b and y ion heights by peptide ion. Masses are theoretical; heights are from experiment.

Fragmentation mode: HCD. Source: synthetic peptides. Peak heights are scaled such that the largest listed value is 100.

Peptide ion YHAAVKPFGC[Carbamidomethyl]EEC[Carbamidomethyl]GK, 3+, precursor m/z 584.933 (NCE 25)
x=147.113 | rel=1 | annotation=y1
x=204.134 | rel=1 | annotation=y2
x=301.130 | rel=38 | annotation=b2
x=364.165 | rel=2 | annotation=y3
x=372.167 | rel=7 | annotation=b3
x=384.214 | rel=1 | annotation=b7^2
x=443.204 | rel=3 | annotation=b4
x=457.748 | rel=1 | annotation=b8^2
x=493.208 | rel=1 | annotation=y4
x=566.274 | rel=1 | annotation=b10^2
x=606.263 | rel=5 | annotation=y10^2
x=630.795 | rel=1 | annotation=b11^2
x=655.797 | rel=4 | annotation=y11^2
x=670.367 | rel=1 | annotation=b6
x=691.316 | rel=15 | annotation=y12^2
x=695.316 | rel=2 | annotation=b12^2
x=726.834 | rel=100 | annotation=y13^2
x=775.332 | rel=1 | annotation=b13^2
x=782.281 | rel=1 | annotation=y6
x=795.364 | rel=2 | annotation=y14^2
x=803.842 | rel=1 | annotation=b14^2
x=839.302 | rel=3 | annotation=y7
x=986.371 | rel=2 | annotation=y8
x=1083.423 | rel=12 | annotation=y9

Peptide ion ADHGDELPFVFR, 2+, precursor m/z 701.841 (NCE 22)
x=175.119 | rel=3 | annotation=y1
x=322.187 | rel=6 | annotation=y2
x=324.130 | rel=20 | annotation=b3
x=381.152 | rel=6 | annotation=b4
x=421.256 | rel=2 | annotation=y3
x=496.179 | rel=8 | annotation=b5
x=568.324 | rel=1 | annotation=y4
x=608.809 | rel=100 | annotation=y10^2
x=625.221 | rel=9 | annotation=b6
x=665.377 | rel=30 | annotation=y5
x=738.305 | rel=24 | annotation=b7
x=778.461 | rel=8 | annotation=y6
x=835.358 | rel=1 | annotation=b8
x=907.504 | rel=7 | annotation=y7
x=982.427 | rel=2 | annotation=b9
x=1022.531 | rel=10 | annotation=y8
x=1079.552 | rel=29 | annotation=y9
x=1081.495 | rel=5 | annotation=b10
x=1228.563 | rel=2 | annotation=b11

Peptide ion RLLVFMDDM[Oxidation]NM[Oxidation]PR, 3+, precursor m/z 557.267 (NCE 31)
x=175.119 | rel=7 | annotation=y1
x=270.192 | rel=3 | annotation=b2
x=272.172 | rel=42 | annotation=y2
x=340.646 | rel=5 | annotation=y5^2
x=383.277 | rel=18 | annotation=b3
x=398.160 | rel=1 | annotation=y6^2
x=419.207 | rel=10 | annotation=y3
x=455.673 | rel=1 | annotation=y7^2
x=482.345 | rel=80 | annotation=b4
x=521.194 | rel=1 | annotation=y8^2
x=533.250 | rel=24 | annotation=y4
x=629.413 | rel=100 | annotation=b5
x=680.285 | rel=10 | annotation=y5
x=760.454 | rel=16 | annotation=b6
x=795.312 | rel=14 | annotation=y6
x=875.481 | rel=15 | annotation=b7
x=910.339 | rel=24 | annotation=y7
x=990.508 | rel=14 | annotation=b8
x=1041.380 | rel=6 | annotation=y8
x=1137.543 | rel=1 | annotation=b9
x=1251.586 | rel=1 | annotation=b10

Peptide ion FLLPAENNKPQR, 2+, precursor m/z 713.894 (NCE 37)
x=175.119 | rel=8 | annotation=y1
x=261.160 | rel=53 | annotation=b2
x=303.178 | rel=2 | annotation=y2
x=374.244 | rel=1 | annotation=b3
x=378.709 | rel=2 | annotation=y6^2
x=400.230 | rel=29 | annotation=y3
x=443.230 | rel=4 | annotation=y7^2
x=478.749 | rel=8 | annotation=y8^2
x=527.275 | rel=42 | annotation=y9^2
x=528.325 | rel=8 | annotation=y4
x=583.817 | rel=6 | annotation=y10^2
x=642.368 | rel=7 | annotation=y5
x=756.411 | rel=18 | annotation=y6
x=885.454 | rel=16 | annotation=y7
x=956.491 | rel=20 | annotation=y8
x=1053.544 | rel=100 | annotation=y9
x=1166.628 | rel=10 | annotation=y10
x=1279.712 | rel=1 | annotation=y11

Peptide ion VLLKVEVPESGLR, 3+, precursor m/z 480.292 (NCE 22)
x=175.119 | rel=1 | annotation=y1
x=213.160 | rel=11 | annotation=b2
x=216.632 | rel=1 | annotation=y4^2
x=288.203 | rel=1 | annotation=y2
x=326.244 | rel=1 | annotation=b3
x=329.680 | rel=100 | annotation=y6^2
x=341.729 | rel=3 | annotation=b6^2
x=345.224 | rel=3 | annotation=y3
x=379.214 | rel=2 | annotation=y7^2
x=391.263 | rel=5 | annotation=b7^2
x=432.257 | rel=16 | annotation=y4
x=439.789 | rel=2 | annotation=b8^2
x=454.339 | rel=1 | annotation=b4
x=504.310 | rel=1 | annotation=b9^2
x=547.826 | rel=1 | annotation=b10^2
x=553.407 | rel=2 | annotation=b5
x=557.317 | rel=4 | annotation=y10^2
x=561.299 | rel=11 | annotation=y5
x=613.859 | rel=32 | annotation=y11^2
x=658.352 | rel=38 | annotation=y6
x=670.401 | rel=9 | annotation=y12^2
x=682.450 | rel=23 | annotation=b6
x=757.420 | rel=1 | annotation=y7
x=781.518 | rel=38 | annotation=b7
x=886.463 | rel=2 | annotation=y8
x=985.531 | rel=3 | annotation=y9
x=1007.614 | rel=1 | annotation=b9

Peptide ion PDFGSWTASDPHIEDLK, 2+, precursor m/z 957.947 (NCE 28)
x=147.113 | rel=5 | annotation=y1
x=213.087 | rel=20 | annotation=b2
x=260.197 | rel=18 | annotation=y2
x=360.155 | rel=13 | annotation=b3
x=375.224 | rel=9 | annotation=y3
x=417.177 | rel=10 | annotation=b4
x=504.209 | rel=11 | annotation=b5
x=504.266 | rel=11 | annotation=y4
x=617.350 | rel=14 | annotation=y5
x=791.336 | rel=8 | annotation=b7
x=828.352 | rel=8 | annotation=b15^2
x=851.462 | rel=100 | annotation=y7
x=851.907 | rel=12 | annotation=y15^2
x=966.489 | rel=8 | annotation=y8
x=1053.521 | rel=23 | annotation=y9
x=1064.432 | rel=36 | annotation=b10
x=1124.558 | rel=28 | annotation=y10
x=1225.606 | rel=43 | annotation=y11
x=1411.685 | rel=28 | annotation=y12

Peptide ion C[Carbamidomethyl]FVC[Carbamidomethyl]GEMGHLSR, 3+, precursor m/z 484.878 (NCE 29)
x=175.119 | rel=8 | annotation=y1
x=256.651 | rel=11 | annotation=y4^2
x=262.151 | rel=19 | annotation=y2
x=285.161 | rel=6 | annotation=y5^2
x=308.106 | rel=37 | annotation=b2
x=350.682 | rel=13 | annotation=y6^2
x=375.235 | rel=22 | annotation=y3
x=407.175 | rel=15 | annotation=b3
x=415.203 | rel=3 | annotation=y7^2
x=443.714 | rel=26 | annotation=y8^2
x=512.294 | rel=16 | annotation=y4
x=523.729 | rel=100 | annotation=y9^2
x=569.315 | rel=45 | annotation=y5
x=573.263 | rel=42 | annotation=y10^2
x=646.797 | rel=7 | annotation=y11^2
x=700.356 | rel=32 | annotation=y6
x=753.269 | rel=2 | annotation=b6
x=829.398 | rel=10 | annotation=y7
x=886.420 | rel=50 | annotation=y8
x=1046.451 | rel=19 | annotation=y9

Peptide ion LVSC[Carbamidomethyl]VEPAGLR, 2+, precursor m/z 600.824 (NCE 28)
x=175.119 | rel=3 | annotation=y1
x=213.160 | rel=30 | annotation=b2
x=257.161 | rel=1 | annotation=y5^2
x=288.203 | rel=1 | annotation=y2
x=300.192 | rel=6 | annotation=b3
x=345.224 | rel=2 | annotation=y3
x=416.262 | rel=2 | annotation=y4
x=451.232 | rel=7 | annotation=y8^2
x=460.222 | rel=4 | annotation=b4
x=494.748 | rel=18 | annotation=y9^2
x=513.314 | rel=49 | annotation=y5
x=544.282 | rel=3 | annotation=y10^2
x=559.291 | rel=2 | annotation=b5
x=642.357 | rel=45 | annotation=y6
x=688.333 | rel=2 | annotation=b6
x=741.425 | rel=39 | annotation=y7
x=901.456 | rel=17 | annotation=y8
x=913.445 | rel=1 | annotation=b9
x=988.488 | rel=100 | annotation=y9
x=1026.529 | rel=1 | annotation=b10
x=1087.556 | rel=3 | annotation=y10

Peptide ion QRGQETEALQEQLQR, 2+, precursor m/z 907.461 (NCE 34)
x=175.119 | rel=88 | annotation=y1
x=285.167 | rel=57 | annotation=b2
x=303.178 | rel=17 | annotation=y2
x=544.320 | rel=79 | annotation=y4
x=571.283 | rel=14 | annotation=b10^2
x=599.290 | rel=37 | annotation=b5
x=673.363 | rel=13 | annotation=y5
x=801.421 | rel=58 | annotation=y6
x=829.380 | rel=38 | annotation=b7
x=843.432 | rel=35 | annotation=y14^2
x=900.417 | rel=30 | annotation=b8
x=914.505 | rel=34 | annotation=y7
x=985.543 | rel=100 | annotation=y8
x=1013.501 | rel=19 | annotation=b9
x=1114.585 | rel=42 | annotation=y9
x=1141.560 | rel=12 | annotation=b10
x=1215.633 | rel=55 | annotation=y10
x=1270.602 | rel=43 | annotation=b11
x=1344.675 | rel=13 | annotation=y11
x=1398.661 | rel=10 | annotation=b12
x=1529.755 | rel=51 | annotation=y13

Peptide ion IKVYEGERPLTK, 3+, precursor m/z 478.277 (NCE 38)
x=147.113 | rel=34 | annotation=y1
x=242.186 | rel=18 | annotation=b2
x=248.160 | rel=24 | annotation=y2
x=307.703 | rel=1 | annotation=y5^2
x=341.255 | rel=13 | annotation=b3
x=361.245 | rel=3 | annotation=y3
x=372.224 | rel=1 | annotation=y6^2
x=400.735 | rel=8 | annotation=y7^2
x=458.297 | rel=22 | annotation=y4
x=465.256 | rel=12 | annotation=y8^2
x=488.267 | rel=1 | annotation=b8^2
x=536.793 | rel=3 | annotation=b9^2
x=546.788 | rel=45 | annotation=y9^2
x=593.335 | rel=1 | annotation=b10^2
x=596.322 | rel=16 | annotation=y10^2
x=614.398 | rel=15 | annotation=y5
x=660.370 | rel=9 | annotation=y11^2
x=743.441 | rel=6 | annotation=y6
x=800.462 | rel=89 | annotation=y7
x=929.505 | rel=100 | annotation=y8
x=1072.579 | rel=1 | annotation=b9
x=1092.568 | rel=75 | annotation=y9
x=1191.637 | rel=15 | annotation=y10

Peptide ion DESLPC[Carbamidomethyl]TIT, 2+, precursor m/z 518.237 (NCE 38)
x=120.066 | rel=100 | annotation=y1
x=233.150 | rel=8 | annotation=y2
x=245.077 | rel=34 | annotation=b2
x=332.109 | rel=19 | annotation=b3
x=445.193 | rel=8 | annotation=b4
x=591.281 | rel=4 | annotation=y5

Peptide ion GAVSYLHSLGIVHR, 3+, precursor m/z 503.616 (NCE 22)
x=129.066 | rel=9 | annotation=b2
x=175.119 | rel=1 | annotation=y1
x=228.134 | rel=12 | annotation=b3
x=291.180 | rel=1 | annotation=y5^2
x=315.166 | rel=4 | annotation=b4
x=411.246 | rel=4 | annotation=y3
x=459.767 | rel=3 | annotation=y8^2
x=464.748 | rel=2 | annotation=b9^2
x=516.309 | rel=9 | annotation=y9^2
x=581.352 | rel=6 | annotation=y5
x=597.841 | rel=14 | annotation=y10^2
x=599.335 | rel=4 | annotation=b12^2
x=641.357 | rel=100 | annotation=y11^2
x=667.864 | rel=2 | annotation=b13^2
x=690.891 | rel=31 | annotation=y12^2

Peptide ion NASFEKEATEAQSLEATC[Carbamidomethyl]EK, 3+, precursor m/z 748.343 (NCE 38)
x=147.113 | rel=47 | annotation=y1
x=186.087 | rel=71 | annotation=b2
x=269.121 | rel=10 | annotation=y4^2
x=273.119 | rel=12 | annotation=b3
x=276.155 | rel=29 | annotation=y2
x=436.186 | rel=81 | annotation=y3
x=537.234 | rel=90 | annotation=y4
x=549.230 | rel=9 | annotation=b5
x=608.271 | rel=100 | annotation=y5
x=677.325 | rel=7 | annotation=b6
x=737.313 | rel=84 | annotation=y6
x=806.368 | rel=21 | annotation=b7
x=850.398 | rel=39 | annotation=y7
x=877.405 | rel=11 | annotation=b8
x=937.430 | rel=59 | annotation=y8